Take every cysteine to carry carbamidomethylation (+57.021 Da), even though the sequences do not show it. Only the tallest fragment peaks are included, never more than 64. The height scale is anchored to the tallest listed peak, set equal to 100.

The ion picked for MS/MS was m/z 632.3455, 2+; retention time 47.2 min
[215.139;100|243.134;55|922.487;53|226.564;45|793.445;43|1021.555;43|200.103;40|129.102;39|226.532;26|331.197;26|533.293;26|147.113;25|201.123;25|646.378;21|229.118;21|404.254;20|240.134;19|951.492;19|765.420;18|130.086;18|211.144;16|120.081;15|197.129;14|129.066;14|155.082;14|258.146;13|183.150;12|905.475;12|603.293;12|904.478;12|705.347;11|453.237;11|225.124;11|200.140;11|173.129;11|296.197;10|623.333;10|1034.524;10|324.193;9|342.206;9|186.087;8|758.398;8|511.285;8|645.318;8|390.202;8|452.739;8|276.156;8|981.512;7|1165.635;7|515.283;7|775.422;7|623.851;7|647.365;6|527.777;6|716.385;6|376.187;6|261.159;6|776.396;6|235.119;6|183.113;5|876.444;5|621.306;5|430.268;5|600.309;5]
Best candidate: ELVEFIEKEK (firm)
PTMs: none
Elemental formula: C58H94N12O19
Monoisotopic mass: 1262.6758 Da
Matched intensity: 60%
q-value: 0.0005
Protein: 2,3-bisphosphoglycerate-independent phosphoglycerate mutase (FOMPIDRAFT_1024867, S8E343)
Location: 170-179
Precursor neutral mass: 1262.676 Da
Explained peaks: a2 215.139 | b2 243.134 | y7 922.487 | y6 793.445 | y8 1021.555 | y1-H2O 129.102 | y4 533.293 | y1 147.113 | int(VE-CO) 201.123 | y5 646.378 | int(VE) 229.118 | y3 404.254 | y1-NH3 130.086 | Imm-F 120.081 | y2-H2O 258.146 | y7-H2O iso1 905.475 | y7-H2O 904.478 | b4-H2O 453.237 | b2-H2O 225.124 | precursor-H2O 2+ 623.333 | b3-H2O 324.193 | b3 342.206 | y8 2+ 511.285 | int(EFI) 390.202 | y7-H2O 2+ 452.739 | y2 276.156 | y4-H2O 515.283 | int(VEF) 376.187 | int(FI) 261.159 | b5-H2O 600.309

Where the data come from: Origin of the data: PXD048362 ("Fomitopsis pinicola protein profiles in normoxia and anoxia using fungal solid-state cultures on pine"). The origin of the sample is Fomitopsis pinicola. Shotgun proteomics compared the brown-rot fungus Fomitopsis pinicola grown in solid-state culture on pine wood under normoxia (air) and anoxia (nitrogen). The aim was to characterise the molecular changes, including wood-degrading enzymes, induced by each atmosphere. The protease here was trypsin. Note that the instrument was Orbitrap Exploris 480.